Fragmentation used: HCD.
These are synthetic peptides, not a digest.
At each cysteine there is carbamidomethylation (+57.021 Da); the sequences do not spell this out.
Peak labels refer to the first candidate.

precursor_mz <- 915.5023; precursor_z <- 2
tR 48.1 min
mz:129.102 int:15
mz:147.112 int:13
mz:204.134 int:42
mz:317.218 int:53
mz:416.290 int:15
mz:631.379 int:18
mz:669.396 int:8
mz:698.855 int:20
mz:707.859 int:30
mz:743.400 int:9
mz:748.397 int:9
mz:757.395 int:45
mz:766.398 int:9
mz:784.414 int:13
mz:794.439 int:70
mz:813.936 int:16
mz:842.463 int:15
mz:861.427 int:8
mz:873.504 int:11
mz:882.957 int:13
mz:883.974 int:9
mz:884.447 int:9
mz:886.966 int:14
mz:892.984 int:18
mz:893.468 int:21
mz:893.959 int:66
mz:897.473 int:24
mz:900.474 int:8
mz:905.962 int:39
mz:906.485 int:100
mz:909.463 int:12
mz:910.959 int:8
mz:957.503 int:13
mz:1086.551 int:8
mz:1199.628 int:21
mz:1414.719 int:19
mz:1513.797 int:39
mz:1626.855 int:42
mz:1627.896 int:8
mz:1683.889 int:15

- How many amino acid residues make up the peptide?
  17 amino acid residues.

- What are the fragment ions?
  y1	147.112
y2	204.134
y3	317.218
y4	416.290
y6	631.379
y8	873.504
y15++	794.439
b8	842.463
b9	957.503
b10	1086.551
b11	1199.628
b13	1414.719
b13++	707.859
b14	1513.797
b14++	757.395
b15	1626.855
b15++	813.936
b16	1683.889
y1-H2O	129.102
b13-H2O++	698.855
b14-H2O++	748.397
parent-H2O++	906.485

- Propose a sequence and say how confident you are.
  1. LESLSGVRDEISQVLGK: 0.98

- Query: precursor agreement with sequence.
  The expected m/z is 915.5020, making the error +0.3 ppm.

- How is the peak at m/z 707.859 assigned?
  Assignment for m/z 707.859: b13++, i.e. the first 13 residues (LESLSGVRDEISQ), charge 2+.

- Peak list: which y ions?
  y1, y2, y3, y4, y6, y8 and y15.